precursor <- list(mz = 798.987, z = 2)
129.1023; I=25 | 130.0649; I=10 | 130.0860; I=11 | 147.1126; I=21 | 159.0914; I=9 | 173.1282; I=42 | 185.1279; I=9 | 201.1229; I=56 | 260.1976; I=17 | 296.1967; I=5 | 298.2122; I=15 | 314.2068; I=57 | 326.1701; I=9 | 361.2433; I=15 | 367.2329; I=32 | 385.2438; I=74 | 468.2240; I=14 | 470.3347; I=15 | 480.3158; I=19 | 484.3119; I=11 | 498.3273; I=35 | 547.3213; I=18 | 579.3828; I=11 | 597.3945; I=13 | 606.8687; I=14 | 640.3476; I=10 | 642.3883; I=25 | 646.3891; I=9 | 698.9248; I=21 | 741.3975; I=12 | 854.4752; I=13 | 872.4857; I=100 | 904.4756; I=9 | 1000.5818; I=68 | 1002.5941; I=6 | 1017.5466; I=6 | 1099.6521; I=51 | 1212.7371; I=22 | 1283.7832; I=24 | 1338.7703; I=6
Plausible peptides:
* SLLALVKPEVWTLK (very strong, 99%)
Mods: none | Source protein: Proteasome activator complex subunit 2 (PSME2, Q9UL46) | Organism: Homo sapiens | Precursor neutral mass: 1595.959 Da | Order not shown by the fragments: S1-L2, P8-E9
Fragment ions: {"y1-H2O": 129.1023, "y1-NH3": 130.0860, "y1": 147.1126, "imm(W)": 159.0914, "a2": 173.1282, "LA internal": 185.1279, "b2": 201.1229, "y2": 260.1976, "b3-H2O": 296.1967, "LLA internal": 298.2122, "b3": 314.2068, "PEV internal": 326.1701, "y3": 361.2433, "b4-H2O": 367.2329, "b4": 385.2438, "a5": 470.3347, "b5-H2O": 480.3158, "b5": 498.3273, "y4": 547.3213, "b6-H2O": 579.3828, "b6": 597.3945, "y10²⁺": 606.8687, "y11²⁺": 642.3883, "y5": 646.3891, "y12²⁺": 698.9248, "y7-H2O": 854.4752, "y7": 872.4857, "y8": 1000.5818, "y9": 1099.6521, "y10": 1212.7371, "y11": 1283.7832}

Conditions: The biological material was derived from Homo sapiens. Spectra were acquired by HCD fragmentation.